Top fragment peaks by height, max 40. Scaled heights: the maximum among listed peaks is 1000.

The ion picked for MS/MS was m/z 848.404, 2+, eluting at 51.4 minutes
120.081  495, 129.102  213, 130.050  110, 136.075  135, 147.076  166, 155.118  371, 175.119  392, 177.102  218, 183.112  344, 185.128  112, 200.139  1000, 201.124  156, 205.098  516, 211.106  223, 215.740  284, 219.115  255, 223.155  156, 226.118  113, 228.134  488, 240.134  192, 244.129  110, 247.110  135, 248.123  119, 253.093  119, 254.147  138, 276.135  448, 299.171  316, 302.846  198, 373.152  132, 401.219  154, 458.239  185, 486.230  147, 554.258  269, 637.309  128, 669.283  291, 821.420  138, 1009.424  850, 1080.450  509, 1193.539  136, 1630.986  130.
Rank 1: GFALNIAPQDDYTDR
Probability correct: 99%
Calculated monoisotopic mass: 1694.7900 Da
Explained intensity: 63%
Cleavages seen: 8 of 14
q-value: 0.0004
Observed mass: 1694.793 Da
Specificity: one end was not made by the enzyme
Peak labels: y_1 at 175.119, y_4 at 554.258, y_5 at 669.283, y_8 at 1009.424, y_9 at 1080.450, y_10 at 1193.539, b_2 at 205.098, b_3 at 276.135, b_5-NH3 at 486.230, a_2 at 177.102, int(AL) at 185.128, int(LN-CO) at 200.139, int(FA) at 219.115, int(PQ) at 226.118, int(LN) at 228.134, int(ALN) at 299.171, Imm-F at 120.081, Imm-Y at 136.075

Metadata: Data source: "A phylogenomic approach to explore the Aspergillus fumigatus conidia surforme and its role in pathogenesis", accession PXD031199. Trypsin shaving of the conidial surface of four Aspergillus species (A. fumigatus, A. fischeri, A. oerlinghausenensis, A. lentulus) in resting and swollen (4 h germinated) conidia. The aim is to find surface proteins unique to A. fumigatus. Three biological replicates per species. Experimental condition: material: conidial surface peptides (trypsin shaving); medium: potato dextrose agar. Proteolysis was carried out with trypsin. Data acquired on Q Exactive HF.